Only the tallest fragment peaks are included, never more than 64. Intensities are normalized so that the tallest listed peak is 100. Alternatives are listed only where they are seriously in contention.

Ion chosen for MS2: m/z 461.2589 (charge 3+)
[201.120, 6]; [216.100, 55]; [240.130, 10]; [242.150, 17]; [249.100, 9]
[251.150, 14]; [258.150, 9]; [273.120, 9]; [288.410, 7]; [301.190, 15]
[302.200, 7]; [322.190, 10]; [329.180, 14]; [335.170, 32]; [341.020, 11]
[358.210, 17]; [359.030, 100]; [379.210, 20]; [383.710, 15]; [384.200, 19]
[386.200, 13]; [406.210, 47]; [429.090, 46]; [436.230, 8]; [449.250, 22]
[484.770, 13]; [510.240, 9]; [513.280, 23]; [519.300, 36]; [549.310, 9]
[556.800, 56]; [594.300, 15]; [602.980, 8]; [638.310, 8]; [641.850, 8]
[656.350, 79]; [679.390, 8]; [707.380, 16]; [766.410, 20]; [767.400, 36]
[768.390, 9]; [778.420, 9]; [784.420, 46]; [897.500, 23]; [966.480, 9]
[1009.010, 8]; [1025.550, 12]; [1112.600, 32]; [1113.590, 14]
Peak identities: 335.17 y3 +GMK; 406.21 y4 +A; 519.30 y5 +L; 656.35 y6 +H; 784.42 y7 +Q; 897.50 y8 +I; 449.25 y8²⁺; 484.77 y9²⁺ +A; 1025.55 y10 +G; 513.28 y10²⁺; 1112.60 y11 +S; 556.80 y11²⁺; 641.85 y13²⁺ +GI; 767.40 y7-NH3; 384.20 y7-NH3²⁺; 242.15 int IQ; 251.15 int HL; 329.18 int ISGA; 379.21 int IQH
Top hit: VGISGAIQHLAGMK, 0.99
PTMs: none
Calculated mass: 1380.7548 Da
Explained intensity: 53%
Bond coverage: 10 of 13
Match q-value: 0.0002
From protein: Electron transfer flavoprotein subunit alpha, mitochondrial (Etfa, P13803)
Measured neutral mass: 1380.755 Da
Peptide ends: one end was not made by the enzyme
Order not fixed by the main ion series: G2-I3, G12-K14

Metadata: Sample from Rattus norvegicus. Peptides were produced with trypsin as the protease. The instrument was Q Exactive HF-X.